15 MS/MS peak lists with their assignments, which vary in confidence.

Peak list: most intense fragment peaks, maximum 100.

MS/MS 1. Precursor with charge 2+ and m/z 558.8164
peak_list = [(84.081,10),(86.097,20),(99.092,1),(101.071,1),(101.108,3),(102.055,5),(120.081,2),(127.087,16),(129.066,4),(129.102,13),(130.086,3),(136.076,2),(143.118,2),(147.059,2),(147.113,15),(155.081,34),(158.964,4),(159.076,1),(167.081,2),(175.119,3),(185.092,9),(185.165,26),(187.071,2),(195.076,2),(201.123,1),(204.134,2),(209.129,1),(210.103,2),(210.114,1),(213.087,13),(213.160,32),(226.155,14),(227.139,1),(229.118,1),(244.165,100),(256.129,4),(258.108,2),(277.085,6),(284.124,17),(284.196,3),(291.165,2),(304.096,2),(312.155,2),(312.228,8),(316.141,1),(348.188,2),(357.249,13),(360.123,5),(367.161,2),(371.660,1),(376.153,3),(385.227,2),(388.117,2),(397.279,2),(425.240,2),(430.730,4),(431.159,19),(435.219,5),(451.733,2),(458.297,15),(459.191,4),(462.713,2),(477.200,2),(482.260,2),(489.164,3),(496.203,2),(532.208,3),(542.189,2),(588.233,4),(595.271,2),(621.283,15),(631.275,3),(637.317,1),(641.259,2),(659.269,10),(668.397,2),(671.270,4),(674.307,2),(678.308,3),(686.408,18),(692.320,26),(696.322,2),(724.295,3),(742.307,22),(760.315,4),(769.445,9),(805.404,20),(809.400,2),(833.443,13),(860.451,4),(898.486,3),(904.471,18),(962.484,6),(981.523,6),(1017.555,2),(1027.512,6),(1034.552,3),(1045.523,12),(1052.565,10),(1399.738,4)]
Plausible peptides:
#1 VLVLAGESGSGK (99%)
Ions assigned: immonium K-NH3 84.081; immonium L/I 86.097; immonium K 101.108; immonium E 102.055; y1-H2O+ 129.102; y1-NH3+ 130.086; y1+ 147.113; a2+ 185.165; y2+ 204.134; b2+ 213.160; internal AGE 258.108; internal VLA 284.196; y3+ 291.165; b3+ 312.228; y4+ 348.188; internal LVLA 397.279; y5+ 435.219; y7+ 621.283; y8-H2O+ 674.307; y8+ 692.320; b8+ 769.445; y9+ 805.404; y10+ 904.471; y11+ 1017.555

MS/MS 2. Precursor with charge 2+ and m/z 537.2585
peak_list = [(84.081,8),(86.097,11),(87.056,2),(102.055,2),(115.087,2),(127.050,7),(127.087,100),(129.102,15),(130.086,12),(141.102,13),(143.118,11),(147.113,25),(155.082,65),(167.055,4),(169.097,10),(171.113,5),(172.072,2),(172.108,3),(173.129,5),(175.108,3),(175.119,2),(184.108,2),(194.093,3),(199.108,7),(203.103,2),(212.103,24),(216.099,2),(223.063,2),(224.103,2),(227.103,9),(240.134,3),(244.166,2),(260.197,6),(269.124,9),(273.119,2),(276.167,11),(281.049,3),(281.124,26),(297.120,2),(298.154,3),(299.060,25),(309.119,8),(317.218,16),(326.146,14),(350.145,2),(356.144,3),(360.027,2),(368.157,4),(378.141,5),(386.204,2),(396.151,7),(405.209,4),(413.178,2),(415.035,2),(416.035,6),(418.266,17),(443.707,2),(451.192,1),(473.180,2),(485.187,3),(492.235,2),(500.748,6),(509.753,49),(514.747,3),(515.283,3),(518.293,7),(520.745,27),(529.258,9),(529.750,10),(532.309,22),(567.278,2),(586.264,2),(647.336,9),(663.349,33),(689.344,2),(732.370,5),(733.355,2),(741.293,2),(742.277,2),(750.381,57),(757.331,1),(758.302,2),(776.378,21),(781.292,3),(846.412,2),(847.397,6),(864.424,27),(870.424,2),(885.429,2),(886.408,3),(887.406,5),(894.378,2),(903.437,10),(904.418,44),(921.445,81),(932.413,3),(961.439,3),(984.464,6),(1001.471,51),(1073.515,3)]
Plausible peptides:
#1 APEEEIETR (90%)
Ions assigned: immonium L/I 86.097; immonium E 102.055; a2+ 141.102; b2+ 169.097; y1+ 175.119; y2+ 276.167; y3+ 405.209; y4+ 518.293; y5+ 647.336; y6+ 776.378; y7-H2O+ 887.406; y8-H2O+ 984.464; parent+ 1073.515

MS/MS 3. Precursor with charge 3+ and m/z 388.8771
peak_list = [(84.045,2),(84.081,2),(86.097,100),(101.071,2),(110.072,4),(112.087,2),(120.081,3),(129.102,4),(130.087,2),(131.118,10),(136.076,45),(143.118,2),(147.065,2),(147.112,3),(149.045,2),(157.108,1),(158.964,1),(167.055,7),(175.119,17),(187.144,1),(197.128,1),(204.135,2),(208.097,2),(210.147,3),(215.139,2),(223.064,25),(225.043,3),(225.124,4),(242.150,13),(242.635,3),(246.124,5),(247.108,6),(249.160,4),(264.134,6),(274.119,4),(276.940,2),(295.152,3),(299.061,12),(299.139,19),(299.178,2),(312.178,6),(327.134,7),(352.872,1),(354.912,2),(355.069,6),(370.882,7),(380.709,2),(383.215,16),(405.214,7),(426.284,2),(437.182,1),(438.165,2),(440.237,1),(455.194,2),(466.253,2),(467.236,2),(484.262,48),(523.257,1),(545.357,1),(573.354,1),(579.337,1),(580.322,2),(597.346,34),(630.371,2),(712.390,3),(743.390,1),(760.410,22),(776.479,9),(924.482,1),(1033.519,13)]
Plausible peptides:
#1 IQYYITAHR (99%)
Ions assigned: immonium Q-NH3 84.045; immonium L/I 86.097; immonium Q 101.071; immonium H 110.072; immonium R-NH3 112.087; immonium Y 136.076; y1-H2O+ 157.108; y1+ 175.119; internal IT-CO 187.144; internal IT-H2O 197.128; internal IT 215.139; b2-NH3+ 225.124; b2+ 242.150; y4++ 242.635; y2-NH3+ 295.152; internal YY-CO 299.139; y5++ 299.178; y2+ 312.178; internal YY 327.134; y6++ 380.709; y3+ 383.215; b3+ 405.214; internal QYY 455.194; y4-H2O+ 466.253; y4-NH3+ 467.236; y4+ 484.262; y5-H2O+ 579.337; y5-NH3+ 580.322; y5+ 597.346; y6-NH3+ 743.390; y6+ 760.410; y8-H2O+ 1033.519

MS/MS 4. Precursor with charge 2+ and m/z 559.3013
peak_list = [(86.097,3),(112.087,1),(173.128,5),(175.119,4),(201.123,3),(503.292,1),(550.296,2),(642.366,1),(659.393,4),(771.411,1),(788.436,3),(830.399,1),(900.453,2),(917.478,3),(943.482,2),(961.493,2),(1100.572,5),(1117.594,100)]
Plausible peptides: no reliable match

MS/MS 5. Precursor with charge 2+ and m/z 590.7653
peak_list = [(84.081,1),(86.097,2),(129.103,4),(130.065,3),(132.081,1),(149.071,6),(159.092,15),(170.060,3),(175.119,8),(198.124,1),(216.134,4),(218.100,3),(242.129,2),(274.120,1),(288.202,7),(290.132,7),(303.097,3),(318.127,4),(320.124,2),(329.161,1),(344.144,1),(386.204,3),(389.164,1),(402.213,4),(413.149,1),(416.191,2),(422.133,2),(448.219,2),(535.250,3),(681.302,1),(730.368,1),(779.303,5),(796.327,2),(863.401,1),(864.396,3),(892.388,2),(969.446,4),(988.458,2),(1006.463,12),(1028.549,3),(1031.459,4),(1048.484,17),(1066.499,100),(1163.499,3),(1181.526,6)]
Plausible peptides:
#1 WMAAWSKWD (90%)
Ions assigned: immonium K-NH3 84.081; immonium W 159.092; a2+ 290.132; b2+ 318.127; y2+ 320.124; b3+ 389.164; y3+ 448.219; y4+ 535.250; y7+ 863.401

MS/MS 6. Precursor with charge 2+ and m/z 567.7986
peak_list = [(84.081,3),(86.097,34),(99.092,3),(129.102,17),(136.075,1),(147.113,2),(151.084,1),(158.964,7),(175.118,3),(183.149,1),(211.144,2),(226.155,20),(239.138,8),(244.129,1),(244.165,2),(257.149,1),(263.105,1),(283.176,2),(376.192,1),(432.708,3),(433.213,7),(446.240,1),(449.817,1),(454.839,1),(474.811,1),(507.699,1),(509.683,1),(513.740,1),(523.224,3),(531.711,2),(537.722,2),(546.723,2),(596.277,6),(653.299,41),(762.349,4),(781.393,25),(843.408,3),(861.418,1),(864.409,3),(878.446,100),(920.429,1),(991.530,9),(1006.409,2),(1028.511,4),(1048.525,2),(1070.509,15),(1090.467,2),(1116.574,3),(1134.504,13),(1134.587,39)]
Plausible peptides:
#1 (ac)-TLPKGYGSGGR (99%)
Ions assigned: immonium K-NH3 84.081; immonium L/I 86.097; immonium Y 136.075; y1+ 175.118; internal LP-CO 183.149; internal LP 211.144; internal PK 226.155; b2-H2O+ 239.138; b2+ 257.149; internal PKG 283.176; y4+ 376.192; y5+ 433.213; internal PKGY 446.240; y6+ 596.277; y7+ 653.299; y8+ 781.393; y9-NH3+ 861.418; y9+ 878.446; y10+ 991.530; parent+ 1134.587

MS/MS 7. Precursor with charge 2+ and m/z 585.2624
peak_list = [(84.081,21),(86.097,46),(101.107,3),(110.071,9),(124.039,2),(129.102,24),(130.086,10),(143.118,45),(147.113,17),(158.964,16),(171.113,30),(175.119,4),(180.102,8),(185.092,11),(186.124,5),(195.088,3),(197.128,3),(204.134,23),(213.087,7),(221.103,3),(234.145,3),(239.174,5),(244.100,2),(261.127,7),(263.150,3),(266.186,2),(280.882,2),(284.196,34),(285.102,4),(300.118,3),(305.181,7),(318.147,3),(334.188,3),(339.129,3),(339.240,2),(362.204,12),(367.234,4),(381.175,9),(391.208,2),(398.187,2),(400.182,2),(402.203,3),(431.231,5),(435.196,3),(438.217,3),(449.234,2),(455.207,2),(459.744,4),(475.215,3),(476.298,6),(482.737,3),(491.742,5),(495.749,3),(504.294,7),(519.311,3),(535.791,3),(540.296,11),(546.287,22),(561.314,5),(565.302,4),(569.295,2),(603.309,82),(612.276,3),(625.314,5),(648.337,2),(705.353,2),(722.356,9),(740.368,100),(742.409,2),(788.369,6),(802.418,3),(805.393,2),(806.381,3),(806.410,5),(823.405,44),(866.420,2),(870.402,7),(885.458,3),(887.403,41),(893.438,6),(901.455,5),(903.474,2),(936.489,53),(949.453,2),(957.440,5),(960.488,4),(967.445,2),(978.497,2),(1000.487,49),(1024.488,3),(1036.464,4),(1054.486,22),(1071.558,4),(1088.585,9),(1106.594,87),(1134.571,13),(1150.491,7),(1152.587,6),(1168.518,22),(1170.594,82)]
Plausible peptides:
#1 DPSGTM(ox)AIM(ox)SK (90%)
Ions assigned: immonium K-NH3 84.081; immonium L/I 86.097; immonium K 101.107; y1-H2O+ 129.102; y1-NH3+ 130.086; y1+ 147.113; a2+ 185.092; b2+ 213.087; y2+ 234.145; b3+ 300.118; b4-H2O+ 339.129; y3+ 381.175; y7-H2O++ 398.187; y5+ 565.302; y6-CH4SO+ 648.337; y8-CH4SO+ 806.410; y8+ 870.402; y9-CH4SO+ 893.438; y9+ 957.440; y10+ 1054.486

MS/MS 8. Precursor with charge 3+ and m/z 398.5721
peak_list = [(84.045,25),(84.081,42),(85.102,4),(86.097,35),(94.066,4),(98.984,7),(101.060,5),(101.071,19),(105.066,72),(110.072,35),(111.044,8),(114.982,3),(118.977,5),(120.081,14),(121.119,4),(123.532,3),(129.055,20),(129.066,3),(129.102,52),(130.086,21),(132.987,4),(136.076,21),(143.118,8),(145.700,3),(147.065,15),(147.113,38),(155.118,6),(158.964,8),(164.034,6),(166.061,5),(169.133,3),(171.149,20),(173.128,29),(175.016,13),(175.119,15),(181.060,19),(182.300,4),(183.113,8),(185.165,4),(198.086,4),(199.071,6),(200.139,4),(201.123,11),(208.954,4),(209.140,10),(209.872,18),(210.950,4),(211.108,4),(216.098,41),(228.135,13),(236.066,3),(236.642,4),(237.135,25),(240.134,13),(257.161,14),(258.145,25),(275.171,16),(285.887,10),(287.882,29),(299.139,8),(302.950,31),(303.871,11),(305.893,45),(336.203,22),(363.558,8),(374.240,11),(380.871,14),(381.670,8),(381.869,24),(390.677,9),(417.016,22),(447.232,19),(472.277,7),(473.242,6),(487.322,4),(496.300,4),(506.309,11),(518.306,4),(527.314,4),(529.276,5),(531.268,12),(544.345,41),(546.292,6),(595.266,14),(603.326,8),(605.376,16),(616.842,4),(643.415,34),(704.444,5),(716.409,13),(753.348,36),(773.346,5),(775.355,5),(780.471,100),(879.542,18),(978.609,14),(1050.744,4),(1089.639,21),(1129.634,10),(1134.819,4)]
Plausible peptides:
#1 SQVVHVGIVQK (99%)
Ions assigned: immonium Q-NH3 84.045; immonium K-NH3 84.081; immonium L/I 86.097; immonium Q 101.071; immonium H 110.072; y1-H2O+ 129.102; y1-NH3+ 130.086; y1+ 147.113; b2-H2O+ 198.086; b2-NH3+ 199.071; b2+ 216.098; y2-H2O+ 257.161; y2-NH3+ 258.145; y2+ 275.171; internal VVH 336.203; y3+ 374.240; y4+ 487.322; y5-NH3+ 527.314; y5+ 544.345; y6+ 643.415; y7+ 780.471; y8+ 879.542; y9+ 978.609; y10-NH3+ 1089.639

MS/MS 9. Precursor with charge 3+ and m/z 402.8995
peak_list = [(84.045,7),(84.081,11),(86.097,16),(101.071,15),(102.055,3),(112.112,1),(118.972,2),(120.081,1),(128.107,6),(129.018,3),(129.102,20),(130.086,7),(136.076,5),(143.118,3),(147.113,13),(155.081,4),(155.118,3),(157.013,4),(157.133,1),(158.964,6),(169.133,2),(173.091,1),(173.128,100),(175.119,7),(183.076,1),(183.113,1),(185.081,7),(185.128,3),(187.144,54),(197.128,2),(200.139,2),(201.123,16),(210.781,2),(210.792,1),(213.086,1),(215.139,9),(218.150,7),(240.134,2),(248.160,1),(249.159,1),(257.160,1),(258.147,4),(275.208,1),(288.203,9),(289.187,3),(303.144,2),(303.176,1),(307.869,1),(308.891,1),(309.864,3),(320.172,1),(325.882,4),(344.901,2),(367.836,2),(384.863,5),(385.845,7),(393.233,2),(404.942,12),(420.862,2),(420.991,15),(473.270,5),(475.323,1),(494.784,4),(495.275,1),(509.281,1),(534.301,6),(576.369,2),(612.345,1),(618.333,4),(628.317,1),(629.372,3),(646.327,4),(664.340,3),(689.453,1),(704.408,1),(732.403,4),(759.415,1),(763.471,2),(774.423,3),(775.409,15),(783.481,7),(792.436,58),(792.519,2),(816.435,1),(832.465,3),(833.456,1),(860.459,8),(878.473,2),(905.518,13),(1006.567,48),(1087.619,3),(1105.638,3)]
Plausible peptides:
#1 TVTIYRPTQK (99%)
Ions assigned: immonium Q-NH3 84.045; immonium K-NH3 84.081; immonium L/I 86.097; immonium Q 101.071; y1-H2O+ 129.102; y1-NH3+ 130.086; immonium Y 136.076; y1+ 147.113; a2+ 173.128; b2-H2O+ 183.113; internal TI-CO 187.144; internal TI-H2O 197.128; b2+ 201.123; internal TI 215.139; y2-H2O+ 257.160; y2-NH3+ 258.147; internal YR 320.172; y4+ 473.270; y8-H2O++ 494.784; y8-NH3++ 495.275; internal TIYR 534.301; y5-NH3+ 612.345; y5+ 629.372; y6-H2O+ 774.423; y6-NH3+ 775.409; y6+ 792.436; y7+ 905.518; y8+ 1006.567; y9-H2O+ 1087.619; y9+ 1105.638

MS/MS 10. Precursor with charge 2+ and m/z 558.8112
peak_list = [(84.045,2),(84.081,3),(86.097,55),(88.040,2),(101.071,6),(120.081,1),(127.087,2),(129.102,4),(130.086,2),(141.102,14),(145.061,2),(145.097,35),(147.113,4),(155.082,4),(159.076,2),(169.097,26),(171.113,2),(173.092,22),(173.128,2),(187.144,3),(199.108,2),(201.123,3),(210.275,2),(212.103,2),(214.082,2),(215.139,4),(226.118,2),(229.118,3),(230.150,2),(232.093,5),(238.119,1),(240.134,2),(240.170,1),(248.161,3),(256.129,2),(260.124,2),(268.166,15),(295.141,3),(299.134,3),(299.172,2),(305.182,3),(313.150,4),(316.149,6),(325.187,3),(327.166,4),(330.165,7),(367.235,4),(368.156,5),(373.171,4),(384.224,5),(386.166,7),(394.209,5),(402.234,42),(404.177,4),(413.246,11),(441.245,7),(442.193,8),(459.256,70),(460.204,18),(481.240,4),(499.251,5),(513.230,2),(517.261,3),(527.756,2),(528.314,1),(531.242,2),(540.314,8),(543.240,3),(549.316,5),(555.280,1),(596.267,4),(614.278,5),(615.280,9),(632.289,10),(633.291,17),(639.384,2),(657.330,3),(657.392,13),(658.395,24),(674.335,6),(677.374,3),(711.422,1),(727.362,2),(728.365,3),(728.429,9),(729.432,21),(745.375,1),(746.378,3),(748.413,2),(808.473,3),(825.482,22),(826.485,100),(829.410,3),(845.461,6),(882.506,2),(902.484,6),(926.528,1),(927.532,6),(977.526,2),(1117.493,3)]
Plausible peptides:
#1 LTGPAQFGLGR (90%)
Ions assigned: immonium Q-NH3 84.045; immonium L/I 86.097; immonium Q 101.071; immonium F 120.081; a2+ 187.144; b2+ 215.139; y5+ 549.316; y6+ 677.374; y7+ 748.413; y8+ 845.461; y9+ 902.484

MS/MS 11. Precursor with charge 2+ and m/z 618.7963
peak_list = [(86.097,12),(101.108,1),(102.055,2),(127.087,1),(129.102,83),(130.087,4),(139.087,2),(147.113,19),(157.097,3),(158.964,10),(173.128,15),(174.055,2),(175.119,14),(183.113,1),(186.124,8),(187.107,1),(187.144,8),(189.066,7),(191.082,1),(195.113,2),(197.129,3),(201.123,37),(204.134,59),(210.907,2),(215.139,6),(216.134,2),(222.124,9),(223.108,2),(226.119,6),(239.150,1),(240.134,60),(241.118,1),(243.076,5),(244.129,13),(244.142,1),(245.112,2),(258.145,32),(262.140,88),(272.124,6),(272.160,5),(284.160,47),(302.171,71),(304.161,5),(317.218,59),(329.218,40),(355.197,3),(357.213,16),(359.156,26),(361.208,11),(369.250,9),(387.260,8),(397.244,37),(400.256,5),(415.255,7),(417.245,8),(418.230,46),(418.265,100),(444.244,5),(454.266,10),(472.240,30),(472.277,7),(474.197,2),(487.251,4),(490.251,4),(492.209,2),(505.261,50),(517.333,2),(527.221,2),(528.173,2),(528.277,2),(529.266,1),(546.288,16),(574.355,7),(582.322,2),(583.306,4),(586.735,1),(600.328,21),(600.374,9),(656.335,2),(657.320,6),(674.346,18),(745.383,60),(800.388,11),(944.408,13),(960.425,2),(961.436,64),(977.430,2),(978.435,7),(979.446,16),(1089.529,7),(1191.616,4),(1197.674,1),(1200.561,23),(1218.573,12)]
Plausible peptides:
#1 KEGEEQGFQGK (90%)
Ions assigned: a1+ 101.108; immonium E 102.055; y1-H2O+ 129.102; y1-NH3+ 130.087; y1+ 147.113; y2-H2O+ 186.124; y2-NH3+ 187.107; y2+ 204.134; b2-H2O+ 240.134; b2-NH3+ 241.118; b2+ 258.145; y9-H2O+ 961.436; y9+ 979.446

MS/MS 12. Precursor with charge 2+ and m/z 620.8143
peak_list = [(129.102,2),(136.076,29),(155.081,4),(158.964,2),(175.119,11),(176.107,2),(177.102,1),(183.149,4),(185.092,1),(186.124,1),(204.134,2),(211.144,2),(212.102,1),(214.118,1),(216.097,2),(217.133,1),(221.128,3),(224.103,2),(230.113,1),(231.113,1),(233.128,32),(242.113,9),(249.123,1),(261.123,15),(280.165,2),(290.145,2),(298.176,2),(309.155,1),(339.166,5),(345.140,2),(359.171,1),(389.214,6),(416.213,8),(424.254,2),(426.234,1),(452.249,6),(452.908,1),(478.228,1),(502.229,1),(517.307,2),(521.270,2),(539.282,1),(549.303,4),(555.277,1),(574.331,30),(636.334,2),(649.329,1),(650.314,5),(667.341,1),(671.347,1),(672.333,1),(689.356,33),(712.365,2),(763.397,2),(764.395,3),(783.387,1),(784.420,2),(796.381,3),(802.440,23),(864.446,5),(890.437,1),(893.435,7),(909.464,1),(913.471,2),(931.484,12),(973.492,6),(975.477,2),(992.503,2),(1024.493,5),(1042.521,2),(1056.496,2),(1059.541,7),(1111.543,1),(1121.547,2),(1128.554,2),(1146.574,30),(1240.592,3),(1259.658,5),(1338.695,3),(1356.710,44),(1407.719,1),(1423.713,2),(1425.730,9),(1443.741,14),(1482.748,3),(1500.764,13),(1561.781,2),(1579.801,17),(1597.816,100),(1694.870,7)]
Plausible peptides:
#1 FTQTLYAPDGK (90%)
Ions assigned: y1-H2O+ 129.102; immonium Y 136.076; y2-H2O+ 186.124; y2+ 204.134; a2+ 221.128; b2-H2O+ 231.113; b2+ 249.123; b3-H2O+ 359.171; y4+ 416.213; b4+ 478.228; y6+ 650.314; y7+ 763.397; y8+ 864.446; y9-NH3+ 975.477; y9+ 992.503

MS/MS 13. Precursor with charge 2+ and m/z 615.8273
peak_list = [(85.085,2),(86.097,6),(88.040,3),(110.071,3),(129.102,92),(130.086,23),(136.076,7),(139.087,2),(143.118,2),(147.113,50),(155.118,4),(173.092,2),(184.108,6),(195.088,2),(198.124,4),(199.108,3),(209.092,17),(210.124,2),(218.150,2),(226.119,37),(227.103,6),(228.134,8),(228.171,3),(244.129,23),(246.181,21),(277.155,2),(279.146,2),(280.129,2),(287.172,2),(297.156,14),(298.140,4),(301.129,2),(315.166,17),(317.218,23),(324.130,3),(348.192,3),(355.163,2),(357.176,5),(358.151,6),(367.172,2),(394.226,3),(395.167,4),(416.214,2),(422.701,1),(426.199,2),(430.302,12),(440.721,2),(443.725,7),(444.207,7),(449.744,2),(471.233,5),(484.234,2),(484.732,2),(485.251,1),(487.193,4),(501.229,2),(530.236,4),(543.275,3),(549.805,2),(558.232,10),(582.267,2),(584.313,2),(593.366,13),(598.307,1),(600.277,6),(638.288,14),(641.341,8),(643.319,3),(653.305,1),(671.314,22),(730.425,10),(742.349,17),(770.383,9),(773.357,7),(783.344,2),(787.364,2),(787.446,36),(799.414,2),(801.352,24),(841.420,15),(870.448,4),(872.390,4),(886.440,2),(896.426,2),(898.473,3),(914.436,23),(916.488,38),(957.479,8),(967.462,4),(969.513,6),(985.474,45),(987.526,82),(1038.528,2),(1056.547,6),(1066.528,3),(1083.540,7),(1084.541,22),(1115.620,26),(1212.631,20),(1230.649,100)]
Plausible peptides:
#1 DKAEGHYIAVK (99%)
Ions assigned: immonium L/I 86.097; a1+ 88.040; immonium H 110.071; y1-H2O+ 129.102; y1-NH3+ 130.086; immonium Y 136.076; y1+ 147.113; internal GH 195.088; b2-H2O+ 226.119; b2-NH3+ 227.103; y2-H2O+ 228.171; b2+ 244.129; y2+ 246.181; internal YI 277.155; a3+ 287.172; b3-H2O+ 297.156; b3-NH3+ 298.140; internal HY 301.129; b3+ 315.166; y3+ 317.218; internal EGH 324.130; internal YIA 348.192; internal GHY 358.151; y7++ 394.226; internal AEGH 395.167; a4+ 416.214; b4-H2O+ 426.199; y4+ 430.302; b4+ 444.207; y8-H2O++ 449.744; internal GHYI 471.233; b9-H2O++ 484.234; b9-NH3++ 484.732; internal HYIA 485.251; internal EGHY 487.193; b5+ 501.229; y10-NH3++ 549.805; y5+ 593.366; b6+ 638.288; y6+ 730.425; a7+ 773.357; b7-H2O+ 783.344; y7+ 787.446; b7+ 801.352; a8+ 886.440; b8-H2O+ 896.426; y8-H2O+ 898.473; b8+ 914.436; y8+ 916.488; a9+ 957.479; b9-H2O+ 967.462; y9-H2O+ 969.513; b9+ 985.474; y9+ 987.526; a10+ 1056.547; b10-H2O+ 1066.528; b10+ 1084.541; y10+ 1115.620; parent+ 1230.649

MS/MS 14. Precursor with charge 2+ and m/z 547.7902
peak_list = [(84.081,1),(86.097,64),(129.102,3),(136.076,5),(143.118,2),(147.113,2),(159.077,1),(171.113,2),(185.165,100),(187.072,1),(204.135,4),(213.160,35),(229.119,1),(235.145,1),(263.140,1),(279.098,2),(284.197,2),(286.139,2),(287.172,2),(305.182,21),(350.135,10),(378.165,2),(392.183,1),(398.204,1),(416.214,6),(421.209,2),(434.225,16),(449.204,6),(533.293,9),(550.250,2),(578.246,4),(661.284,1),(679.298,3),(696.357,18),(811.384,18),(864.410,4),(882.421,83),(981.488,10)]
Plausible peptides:
#1 LVADYVETGK (99%)
Ions assigned: immonium K-NH3 84.081; immonium L/I 86.097; y1-H2O+ 129.102; immonium Y 136.076; internal VA-CO 143.118; y1+ 147.113; internal TG 159.077; internal VA 171.113; a2+ 185.165; internal AD 187.072; y2+ 204.135; b2+ 213.160; internal VE 229.119; internal YV-CO 235.145; internal YV 263.140; internal DY 279.098; b3+ 284.197; internal VAD 286.139; y3-H2O+ 287.172; y3+ 305.182; internal ADY 350.135; internal DYV 378.165; internal YVE 392.183; y4-H2O+ 416.214; y4+ 434.225; internal VADY 449.204; y5+ 533.293; y6+ 696.357; y7+ 811.384; y8-H2O+ 864.410; y8+ 882.421; y9+ 981.488

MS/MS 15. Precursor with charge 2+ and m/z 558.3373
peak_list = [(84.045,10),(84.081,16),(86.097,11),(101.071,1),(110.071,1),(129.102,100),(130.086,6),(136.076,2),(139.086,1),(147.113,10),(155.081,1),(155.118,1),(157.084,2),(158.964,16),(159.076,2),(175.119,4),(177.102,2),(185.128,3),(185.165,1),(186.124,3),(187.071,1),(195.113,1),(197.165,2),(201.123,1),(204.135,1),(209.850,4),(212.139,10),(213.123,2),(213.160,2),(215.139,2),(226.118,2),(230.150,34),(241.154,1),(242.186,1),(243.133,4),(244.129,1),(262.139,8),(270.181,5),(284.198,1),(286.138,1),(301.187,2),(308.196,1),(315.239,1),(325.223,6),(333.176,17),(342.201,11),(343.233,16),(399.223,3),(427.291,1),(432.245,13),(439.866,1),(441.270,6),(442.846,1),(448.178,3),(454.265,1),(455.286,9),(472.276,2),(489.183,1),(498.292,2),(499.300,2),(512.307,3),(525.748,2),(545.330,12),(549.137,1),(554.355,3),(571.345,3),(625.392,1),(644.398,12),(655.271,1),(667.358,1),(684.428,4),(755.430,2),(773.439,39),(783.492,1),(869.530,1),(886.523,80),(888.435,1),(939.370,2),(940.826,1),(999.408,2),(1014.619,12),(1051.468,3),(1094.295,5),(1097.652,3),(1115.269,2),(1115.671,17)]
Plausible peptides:
#1 TKIEVLVADK (99%)
Ions assigned: immonium E-H2O 84.045; immonium K-NH3 84.081; immonium L/I 86.097; y1-H2O+ 129.102; y1-NH3+ 130.086; y1+ 147.113; internal AD-CO 159.076; internal VL-CO 185.165; internal AD 187.071; b2-H2O+ 212.139; b2-NH3+ 213.123; internal VL 213.160; internal IE-CO 215.139; b2+ 230.150; internal KI 242.186; internal IE 243.133; y2-H2O+ 244.129; y2+ 262.139; internal LVA 284.198; internal VAD 286.138; a3+ 315.239; b3-H2O+ 325.223; y3+ 333.176; internal IEV 342.201; b3+ 343.233; internal LVAD 399.223; y4+ 432.245; internal EVLV 441.270; b4-H2O+ 454.265; internal IEVL 455.286; b4+ 472.276; y9-NH3++ 499.300; y5+ 545.330; b5+ 571.345; y6+ 644.398; b6+ 684.428; y7-H2O+ 755.430; y7+ 773.439; b7+ 783.492; y8+ 886.523; y9+ 1014.619; parent+ 1115.671

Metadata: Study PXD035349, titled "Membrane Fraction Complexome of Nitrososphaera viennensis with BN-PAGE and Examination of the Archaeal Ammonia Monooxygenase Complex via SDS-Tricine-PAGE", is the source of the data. Sample organism: Nitrososphaera viennensis EN76. Proteins were cut into peptides with trypsin. These spectra were measured on Q Exactive HF. The peak lists were processed by MaxQuant, which moves fragments of known charge to their 1+ m/z.